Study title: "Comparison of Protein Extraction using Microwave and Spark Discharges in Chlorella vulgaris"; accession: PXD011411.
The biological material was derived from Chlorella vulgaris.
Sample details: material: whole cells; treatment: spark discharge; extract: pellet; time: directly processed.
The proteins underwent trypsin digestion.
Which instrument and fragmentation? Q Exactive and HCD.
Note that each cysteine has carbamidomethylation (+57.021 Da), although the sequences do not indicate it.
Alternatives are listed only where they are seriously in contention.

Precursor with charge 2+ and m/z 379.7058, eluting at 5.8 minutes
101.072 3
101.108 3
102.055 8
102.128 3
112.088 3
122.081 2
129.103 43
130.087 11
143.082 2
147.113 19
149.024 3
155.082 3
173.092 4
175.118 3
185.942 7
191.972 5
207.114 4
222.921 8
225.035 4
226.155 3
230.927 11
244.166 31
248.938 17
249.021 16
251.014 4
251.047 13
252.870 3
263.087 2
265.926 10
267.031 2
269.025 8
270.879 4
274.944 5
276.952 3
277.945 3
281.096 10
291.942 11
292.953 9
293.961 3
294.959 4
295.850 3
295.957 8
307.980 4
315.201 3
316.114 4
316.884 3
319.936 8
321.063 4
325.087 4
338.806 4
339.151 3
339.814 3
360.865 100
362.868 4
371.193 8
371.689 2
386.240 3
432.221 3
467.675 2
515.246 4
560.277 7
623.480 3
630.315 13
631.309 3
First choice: KDEAAPK (very strong)
PTMs: none
Bonds covered: 5 of 6
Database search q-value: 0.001
Taxon: Chlorella vulgaris
Residues whose order the peaks leave open: D2-E3
Peaks accounted for:
mz,ion
129.103,y1-H2O
244.166,y2
147.113,y1
630.315,y6
130.087,y1-NH3
371.193,p-NH3++
102.055,immonium E
515.246,b5
101.108,a1
386.240,y4
315.201,y3
226.155,y2-H2O